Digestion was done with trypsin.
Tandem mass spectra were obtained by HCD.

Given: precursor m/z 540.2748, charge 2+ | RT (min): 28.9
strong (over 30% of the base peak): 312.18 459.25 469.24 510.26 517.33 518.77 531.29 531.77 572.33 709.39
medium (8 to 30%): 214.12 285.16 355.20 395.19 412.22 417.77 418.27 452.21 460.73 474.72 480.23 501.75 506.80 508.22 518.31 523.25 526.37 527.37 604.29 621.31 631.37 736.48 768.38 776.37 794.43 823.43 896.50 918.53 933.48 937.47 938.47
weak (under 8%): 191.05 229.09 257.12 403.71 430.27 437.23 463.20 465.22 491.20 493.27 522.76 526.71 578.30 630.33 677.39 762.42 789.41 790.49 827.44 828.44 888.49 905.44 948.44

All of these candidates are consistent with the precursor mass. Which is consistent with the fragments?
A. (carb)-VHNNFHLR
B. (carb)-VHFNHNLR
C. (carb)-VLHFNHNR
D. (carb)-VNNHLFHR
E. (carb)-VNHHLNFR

Candidate D.

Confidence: 0.90
Matched peaks: int NN 229.09 | b2 257.12 | y2 312.18 | y5(2+) 355.20 | y6-NH3(2+) 403.71 | y6(2+) 412.22 | y3 459.25 | y7-NH3(2+) 460.73 | y7(2+) 469.24 | a4 480.23 | b4-NH3 491.20 | b4 508.22 | prec-NH3(2+) 531.77 | y4 572.33 | b5-NH3 604.29 | b5 621.31 | y5 709.39 | b6 768.38 | y6 823.43 | b7 905.44 | y7 937.47 | y7 iso1 938.47